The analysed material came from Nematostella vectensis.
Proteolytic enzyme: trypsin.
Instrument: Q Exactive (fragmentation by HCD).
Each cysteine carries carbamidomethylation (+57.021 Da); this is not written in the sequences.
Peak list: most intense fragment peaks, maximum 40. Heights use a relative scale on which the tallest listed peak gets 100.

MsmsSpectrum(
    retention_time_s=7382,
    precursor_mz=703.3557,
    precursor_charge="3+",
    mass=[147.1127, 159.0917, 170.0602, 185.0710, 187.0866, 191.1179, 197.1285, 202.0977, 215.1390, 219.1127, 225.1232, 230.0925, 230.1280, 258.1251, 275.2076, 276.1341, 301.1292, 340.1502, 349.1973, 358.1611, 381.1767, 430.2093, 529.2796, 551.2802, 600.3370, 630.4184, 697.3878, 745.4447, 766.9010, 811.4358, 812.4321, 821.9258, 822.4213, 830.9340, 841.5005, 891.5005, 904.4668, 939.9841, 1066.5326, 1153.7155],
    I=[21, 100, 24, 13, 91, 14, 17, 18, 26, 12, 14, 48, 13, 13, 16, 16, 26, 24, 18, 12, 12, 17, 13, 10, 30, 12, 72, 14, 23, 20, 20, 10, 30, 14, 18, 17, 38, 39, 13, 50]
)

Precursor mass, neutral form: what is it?
(m/z − 1.00728) × 3 = 2107.045 Da.

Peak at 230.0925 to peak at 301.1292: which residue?
Here the gap is 71.0367, a match for alanine (A) with its residue mass of 71.0371.

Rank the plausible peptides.
[Carbamyl]-WAFQNADMDKIDELLKK, 85%

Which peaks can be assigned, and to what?
147.1127: y1, 159.0917: immonium W, 191.1179: internal AF-CO, 202.0977: a1, 219.1127: internal AF, 230.0925: b1, 275.2076: y2, 276.1341: internal FQ, 301.1292: b2, 340.1502: internal IDE-H2O, 358.1611: internal IDE, 630.4184: y5, 745.4447: y6, 766.9010: y13 2+, 821.9258: y14-H2O 2+, 822.4213: y14-NH3 2+, 830.9340: y14 2+, 841.5005: y7-NH3, 904.4668: y15 2+, 939.9841: y16 2+